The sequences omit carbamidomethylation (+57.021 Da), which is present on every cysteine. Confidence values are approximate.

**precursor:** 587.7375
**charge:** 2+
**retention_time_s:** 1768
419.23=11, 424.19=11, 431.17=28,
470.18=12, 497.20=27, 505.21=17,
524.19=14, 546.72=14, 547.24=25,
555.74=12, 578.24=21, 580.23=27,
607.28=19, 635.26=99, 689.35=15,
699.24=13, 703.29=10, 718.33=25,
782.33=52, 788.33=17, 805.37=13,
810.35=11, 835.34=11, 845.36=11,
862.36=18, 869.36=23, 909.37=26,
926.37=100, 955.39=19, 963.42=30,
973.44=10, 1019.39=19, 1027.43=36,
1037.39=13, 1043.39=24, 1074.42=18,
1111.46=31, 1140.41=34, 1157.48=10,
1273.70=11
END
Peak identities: y3 (431.17) | y4 (578.24) | y5 (635.26) | y6 (782.33) | y7 (869.36) | y8 (926.37) | y9 (1027.43) | b9 (1019.39) | y6-64 (718.33) | y8-17 (909.37) | y9-64 (963.42) | y9-18(2+) (505.21) | b9-64 (955.39)
Candidate: M[+15.9949]TGSFGFM[+15.9949]QH [0.99]
Monoisotopic mass: 1173.4583 Da
Intensity explained: 53%
Bonds covered: 8 of 9
Neutral mass: 1173.460 Da
Stretches of unproven order: M8-Q9

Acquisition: Proteins were digested with trypsin. The peptides were measured on timsTOF Pro.